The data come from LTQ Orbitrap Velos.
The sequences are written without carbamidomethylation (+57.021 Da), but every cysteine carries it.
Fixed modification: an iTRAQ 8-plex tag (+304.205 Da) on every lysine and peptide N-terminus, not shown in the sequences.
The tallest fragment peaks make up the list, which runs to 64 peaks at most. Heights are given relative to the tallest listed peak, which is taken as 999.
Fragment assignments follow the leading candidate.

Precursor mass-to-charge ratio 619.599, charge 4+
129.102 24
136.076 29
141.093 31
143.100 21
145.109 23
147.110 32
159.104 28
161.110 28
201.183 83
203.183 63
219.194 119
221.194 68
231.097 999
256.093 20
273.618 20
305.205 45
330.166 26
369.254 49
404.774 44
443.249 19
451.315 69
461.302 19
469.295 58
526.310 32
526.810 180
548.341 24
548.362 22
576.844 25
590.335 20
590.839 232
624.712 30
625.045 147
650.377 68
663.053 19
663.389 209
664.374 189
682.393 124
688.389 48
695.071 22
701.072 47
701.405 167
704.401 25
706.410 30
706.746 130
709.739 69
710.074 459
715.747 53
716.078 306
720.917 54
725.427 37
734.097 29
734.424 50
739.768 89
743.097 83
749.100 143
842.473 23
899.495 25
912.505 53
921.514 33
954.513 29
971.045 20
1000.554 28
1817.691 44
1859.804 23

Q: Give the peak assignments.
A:
231.097: y2
716.078: b11^3
590.839: b5^2
663.389: b9^3
664.374: b6^2
526.810: b4^2
625.045: b8^3
749.100: b12^3
682.393: b10^3
469.295: b3^2
720.917: b7^2
369.254: b1^2
404.774: b2^2
706.410: internal KDGT
330.166: y3

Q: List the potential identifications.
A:
- KAEDQFLKDGTVPD - 99%

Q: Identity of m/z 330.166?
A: Identity of m/z 330.166: y3 - the last 3 residues (VPD), charge 1+.

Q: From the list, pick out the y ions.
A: y2 and y3.

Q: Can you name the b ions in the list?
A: b1, b2, b3, b4, b5, b6, b7, b8, b9, b10, b11 and b12.